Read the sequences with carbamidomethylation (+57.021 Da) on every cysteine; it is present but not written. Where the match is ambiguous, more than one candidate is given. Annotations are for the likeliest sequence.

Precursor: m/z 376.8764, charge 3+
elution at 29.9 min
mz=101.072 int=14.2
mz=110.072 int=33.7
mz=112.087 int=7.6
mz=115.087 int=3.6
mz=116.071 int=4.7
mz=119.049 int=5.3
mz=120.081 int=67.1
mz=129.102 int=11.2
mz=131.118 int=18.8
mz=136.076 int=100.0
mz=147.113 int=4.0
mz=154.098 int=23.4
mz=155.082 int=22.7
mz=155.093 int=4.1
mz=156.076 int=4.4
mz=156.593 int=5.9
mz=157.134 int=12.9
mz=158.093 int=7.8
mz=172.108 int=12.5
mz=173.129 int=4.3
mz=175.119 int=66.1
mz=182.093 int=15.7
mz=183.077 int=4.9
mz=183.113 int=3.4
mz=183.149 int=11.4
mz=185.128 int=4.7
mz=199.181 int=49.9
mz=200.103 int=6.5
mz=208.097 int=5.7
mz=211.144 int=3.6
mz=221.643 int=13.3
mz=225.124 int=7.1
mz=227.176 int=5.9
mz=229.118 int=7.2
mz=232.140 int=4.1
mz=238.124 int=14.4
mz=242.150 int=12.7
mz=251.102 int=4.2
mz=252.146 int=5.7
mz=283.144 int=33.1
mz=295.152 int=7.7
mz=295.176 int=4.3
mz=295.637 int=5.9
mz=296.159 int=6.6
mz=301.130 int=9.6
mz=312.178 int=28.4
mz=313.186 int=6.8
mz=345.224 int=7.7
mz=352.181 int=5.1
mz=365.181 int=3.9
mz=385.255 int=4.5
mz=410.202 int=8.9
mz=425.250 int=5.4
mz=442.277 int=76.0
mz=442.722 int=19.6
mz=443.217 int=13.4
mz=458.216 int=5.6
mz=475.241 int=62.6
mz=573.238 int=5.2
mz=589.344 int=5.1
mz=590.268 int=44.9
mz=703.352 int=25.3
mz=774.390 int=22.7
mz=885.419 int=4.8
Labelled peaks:
175.119 y1
312.178 y2
156.593 y2^2
475.241 y3
238.124 y3^2
590.268 y4
295.637 y4^2
703.352 y5
352.181 y5^2
774.390 y6
227.176 b2
158.093 y1-17
295.152 y2-17
458.216 y3-17
573.238 y4-17
885.419 y7-17
442.722 y7-18^2
443.217 y7-17^2
199.181 a2
157.134 internal AL-28
172.108 internal QA-28
185.128 internal AL
200.103 internal QA
229.118 internal LD
242.150 internal LQ
301.130 internal YH
313.186 internal LQA
101.072 Q immonium
110.072 H immonium
112.087 R-17 immonium
136.076 Y immonium
Top candidate: LLQALDYHR - high
Molecular formula: C51H81N15O14
Calculated monoisotopic mass: 1127.6087 Da
Error: -1.2 ppm
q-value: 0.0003
Precursor neutral mass: 1127.607 Da

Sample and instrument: Sampled organism(s): Macrostomum lignano. The sample: strain: DV1. Digestion: trypsin. MS/MS on Q Exactive, fragmentation by HCD.